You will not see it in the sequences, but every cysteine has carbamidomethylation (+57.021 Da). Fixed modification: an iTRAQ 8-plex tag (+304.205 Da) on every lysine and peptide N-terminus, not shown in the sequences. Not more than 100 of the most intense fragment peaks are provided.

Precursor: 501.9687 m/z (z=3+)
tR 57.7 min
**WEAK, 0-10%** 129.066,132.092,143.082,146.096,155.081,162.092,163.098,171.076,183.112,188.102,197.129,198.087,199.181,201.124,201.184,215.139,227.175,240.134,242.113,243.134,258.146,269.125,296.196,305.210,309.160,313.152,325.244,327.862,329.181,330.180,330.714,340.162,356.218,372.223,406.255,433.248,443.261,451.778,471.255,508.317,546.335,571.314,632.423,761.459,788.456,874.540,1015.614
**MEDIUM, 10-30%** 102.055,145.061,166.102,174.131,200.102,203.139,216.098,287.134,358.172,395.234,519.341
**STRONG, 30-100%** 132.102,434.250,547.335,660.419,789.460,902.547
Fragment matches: y1 +L (132.102), y2 +A (203.139), b1 +E (434.250), b2 +L (547.335), b3 +I (660.419), b4 +E (789.460), b5 +I (902.547), b6 +I (1015.614), y6-H2O (471.255), a1 (406.255), a2 (519.341), a3 (632.423), internal-GA (129.066), internal-AA (143.082), internal-SG (145.061), internal-SGA-H2O (198.087), internal-LI-CO (199.181), internal-GAA (200.102), internal-IE-CO (215.139), internal-SGA (216.098), internal-LI (227.175), internal-IE (243.134), internal-SGAA (287.134), internal-ISGA (329.181), internal-LIE (356.218), E immonium (102.055), whole tag (305.210)
Suggested sequence: ELIEIISGAAAL (0.99)
Chemical formula: C61[13C]7H118N15[15N]O21
Precursor mass error: -1.3 ppm
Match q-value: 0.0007
Measured neutral mass: 1502.884 Da
Stretches of unproven order: S7-A10

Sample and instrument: Proteins were digested with trypsin. Measured on Q Exactive.